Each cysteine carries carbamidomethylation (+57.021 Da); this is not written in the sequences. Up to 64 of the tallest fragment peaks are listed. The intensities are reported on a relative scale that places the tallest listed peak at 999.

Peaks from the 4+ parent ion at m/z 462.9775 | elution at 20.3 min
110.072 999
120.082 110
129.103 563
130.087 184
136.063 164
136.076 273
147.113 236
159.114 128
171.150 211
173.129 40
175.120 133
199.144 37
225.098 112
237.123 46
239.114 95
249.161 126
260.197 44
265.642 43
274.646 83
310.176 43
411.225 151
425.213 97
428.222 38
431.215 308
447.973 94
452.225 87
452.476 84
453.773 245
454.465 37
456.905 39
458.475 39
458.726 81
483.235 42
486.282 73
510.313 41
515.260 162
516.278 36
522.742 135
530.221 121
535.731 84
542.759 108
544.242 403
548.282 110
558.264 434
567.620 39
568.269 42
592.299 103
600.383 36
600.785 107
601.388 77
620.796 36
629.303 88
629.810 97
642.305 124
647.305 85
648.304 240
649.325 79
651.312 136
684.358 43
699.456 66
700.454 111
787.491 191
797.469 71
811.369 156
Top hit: [+43.0058]-SVGRDEREDITHTYK - moderate
Measured neutral mass: 1847.881 Da
Assigned peaks:
110.072 999 Imm-H
120.082 110 ?
129.103 563 y1-H2O+
130.087 184 y1-NH3+
136.063 164 ?
136.076 273 Imm-Y
147.113 236 y1+
159.114 128 ?
171.150 211 ?
173.129 40 ?
175.120 133 ?
199.144 37 ?
225.098 112 ?
237.123 46 ?
239.114 95 TH internal
249.161 126 ?
260.197 44 ?
265.642 43 y4-H2O++
274.646 83 y4++
310.176 43 y2+
411.225 151 y3+
425.213 97 ?
428.222 38 ?
431.215 308 y10+++
447.973 94 ?
452.225 87 ?
452.476 84 ?
453.773 245 ?
454.465 37 ?
456.905 39 ?
458.475 39 precursor-H2O++++
458.726 81 precursor-NH3++++
483.235 42 ?
486.282 73 ?
510.313 41 ?
515.260 162 ?
516.278 36 ?
522.742 135 ?
530.221 121 DERE internal
535.731 84 b9-NH3++
542.759 108 ?
544.242 403 b9++
548.282 110 y4+
558.264 434 b5+
567.620 39 ?
568.269 42 b14+++
592.299 103 ?
600.383 36 ?
600.785 107 b10++
601.388 77 ?
620.796 36 ?
629.303 88 ?
629.810 97 ?
642.305 124 b11-H2O++
647.305 85 ?
648.304 240 ?
649.325 79 y5+
651.312 136 b11++
684.358 43 ?
699.456 66 ?
700.454 111 ?
787.491 191 ?
797.469 71 ?
811.369 156 ?

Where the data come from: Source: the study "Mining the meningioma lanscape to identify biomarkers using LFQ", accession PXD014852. The sample comes from Homo sapiens. Conditions of this sample: material: brain tumor tissue; clinical group: meningioma. Proteins were cut into peptides with trypsin. Acquired on Q Exactive with HCD.